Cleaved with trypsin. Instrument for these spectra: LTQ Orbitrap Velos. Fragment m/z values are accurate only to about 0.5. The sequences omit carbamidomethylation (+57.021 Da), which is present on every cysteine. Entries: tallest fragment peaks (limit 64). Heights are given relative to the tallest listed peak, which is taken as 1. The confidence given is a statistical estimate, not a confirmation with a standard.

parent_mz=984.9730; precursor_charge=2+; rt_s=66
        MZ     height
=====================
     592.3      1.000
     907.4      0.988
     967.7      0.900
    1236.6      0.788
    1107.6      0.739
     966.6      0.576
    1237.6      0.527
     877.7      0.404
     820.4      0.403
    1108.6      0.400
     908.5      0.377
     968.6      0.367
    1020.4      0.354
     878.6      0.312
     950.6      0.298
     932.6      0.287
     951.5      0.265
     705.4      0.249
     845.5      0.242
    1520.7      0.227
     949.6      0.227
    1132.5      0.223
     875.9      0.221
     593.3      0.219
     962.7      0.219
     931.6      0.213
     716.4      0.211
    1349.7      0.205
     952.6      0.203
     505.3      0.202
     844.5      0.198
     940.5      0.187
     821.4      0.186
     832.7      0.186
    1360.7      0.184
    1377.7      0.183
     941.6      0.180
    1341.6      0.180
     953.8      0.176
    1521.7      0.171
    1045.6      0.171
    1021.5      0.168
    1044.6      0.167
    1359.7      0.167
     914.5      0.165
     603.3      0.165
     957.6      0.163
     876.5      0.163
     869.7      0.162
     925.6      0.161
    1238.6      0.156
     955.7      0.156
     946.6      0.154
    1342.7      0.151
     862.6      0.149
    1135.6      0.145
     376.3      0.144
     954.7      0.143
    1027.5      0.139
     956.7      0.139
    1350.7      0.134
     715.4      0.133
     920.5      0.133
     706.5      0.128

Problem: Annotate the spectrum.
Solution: y(3) +SNR at 376.3, y(4) +E at 505.3, y(5) +S at 592.3, y(6) +I at 705.4, y(7) +D at 820.4, y(8) +S at 907.4, y(9) +L at 1020.4, y(10) +S at 1107.6, y(11) +E at 1236.6, y(12) +L at 1349.7, y(14) +GN at 1520.7, y(16)++ +YA at 877.7, b(8) at 862.6, b(9) +S at 949.6, b(13) at 1377.7, b(6)-NH3 at 603.3, b(7)-H2O at 715.4, b(7)-NH3 at 716.4, b(8)-H2O at 844.5, b(8)-NH3 at 845.5, b(10)-H2O at 1044.6, b(10)-NH3 at 1045.6, b(11)-NH3 at 1132.5, b(13)-H2O at 1359.7, b(13)-NH3 at 1360.7, y(5) isotope at 593.3, y(6) isotope at 706.5, y(7) isotope at 821.4, y(8) isotope at 908.5, y(9) isotope at 1021.5, y(10) isotope at 1108.6, y(11) isotope at 1237.6, y(12) isotope at 1350.7, y(14) isotope at 1521.7

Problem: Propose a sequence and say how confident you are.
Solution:
1) LTYAGNLESLSDISESNR - very high, 99%